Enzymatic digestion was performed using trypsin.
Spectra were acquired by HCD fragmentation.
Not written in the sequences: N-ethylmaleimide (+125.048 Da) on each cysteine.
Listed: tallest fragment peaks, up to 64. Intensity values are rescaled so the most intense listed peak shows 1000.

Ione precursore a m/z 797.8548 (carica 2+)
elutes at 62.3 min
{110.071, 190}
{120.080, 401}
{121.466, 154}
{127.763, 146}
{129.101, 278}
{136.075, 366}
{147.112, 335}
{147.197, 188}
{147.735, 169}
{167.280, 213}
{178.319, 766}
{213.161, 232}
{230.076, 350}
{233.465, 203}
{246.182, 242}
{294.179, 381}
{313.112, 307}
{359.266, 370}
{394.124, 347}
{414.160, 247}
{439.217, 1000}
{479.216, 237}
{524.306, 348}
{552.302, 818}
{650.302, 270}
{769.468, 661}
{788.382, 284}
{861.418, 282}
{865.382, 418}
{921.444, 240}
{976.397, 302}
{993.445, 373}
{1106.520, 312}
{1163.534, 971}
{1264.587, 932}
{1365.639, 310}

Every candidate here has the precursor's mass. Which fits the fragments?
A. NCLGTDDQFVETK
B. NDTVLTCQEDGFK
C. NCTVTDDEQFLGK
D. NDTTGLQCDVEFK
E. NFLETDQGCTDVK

Candidate D. Matched b and y ions by option: 1 for A, 5 for B, 1 for C, 9 for D and 2 for E.

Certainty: 0.99
Peak assignments: 147.112 (y1), 294.179 (y2), 865.382 (y6), 993.445 (y7), 1106.520 (y8), 1163.534 (y9), 1264.587 (y10), 1365.639 (y11), 230.076 (b2), 129.101 (y1-H2O), 976.397 (y7-NH3), 313.112 (b3-H2O), 414.160 (b4-H2O), 120.080 (immonium F)